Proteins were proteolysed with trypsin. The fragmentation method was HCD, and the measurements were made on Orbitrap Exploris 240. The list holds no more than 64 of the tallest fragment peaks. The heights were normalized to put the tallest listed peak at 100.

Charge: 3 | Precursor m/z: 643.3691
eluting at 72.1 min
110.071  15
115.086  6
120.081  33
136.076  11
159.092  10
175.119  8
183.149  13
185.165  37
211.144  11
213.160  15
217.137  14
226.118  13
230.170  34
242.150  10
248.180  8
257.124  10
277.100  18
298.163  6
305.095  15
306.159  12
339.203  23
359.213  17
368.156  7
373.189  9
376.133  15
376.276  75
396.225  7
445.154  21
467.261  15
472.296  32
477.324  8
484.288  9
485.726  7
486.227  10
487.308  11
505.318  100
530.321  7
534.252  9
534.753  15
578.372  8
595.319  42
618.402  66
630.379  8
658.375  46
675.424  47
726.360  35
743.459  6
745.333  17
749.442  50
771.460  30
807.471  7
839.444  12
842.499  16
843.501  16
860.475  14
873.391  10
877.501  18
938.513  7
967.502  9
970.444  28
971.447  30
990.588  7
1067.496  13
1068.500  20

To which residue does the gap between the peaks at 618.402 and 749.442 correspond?
The two peaks differ by 131.040; this matches methionine (M), residue mass 131.040.

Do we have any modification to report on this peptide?
Yes, the peptide has a TMT 6/10/11-plex tag on K15.

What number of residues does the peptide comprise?
Number of residues: 15.

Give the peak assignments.
| m/z | ion |
|---|---|
| 376.276 | y1 +K[+229.1629] |
| 505.318 | y2 +E |
| 618.402 | y3 +L |
| 749.442 | y4 +M |
| 877.501 | y5 +Q |
| 990.588 | y6 +L |
| 213.160 | b2 +IV |
| 807.471 | b8 |
| 938.513 | b9 +M |
| 487.308 | y2-H2O |
| 860.475 | y5-NH3 |
| 185.165 | a2 |
| 257.124 | QGA internal |
| 339.203 | PLQ internal |
| 373.189 | QML internal |
| 396.225 | PLQG internal |
| 467.261 | PLQGA internal |
| 595.319 | PLQGAQ internal |
| 230.170 | whole tag |

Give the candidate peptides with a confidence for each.
IVPLQGAQMLQMLEK[+229.1629]
Posterior probability: 0.99
Other possibilities: nothing close

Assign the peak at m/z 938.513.
m/z 938.513 is b9: the first 9 residues (IVPLQGAQM), charge 1+.

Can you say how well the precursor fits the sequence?
That is an error of +0.9 ppm, since the calculated m/z is 643.3685.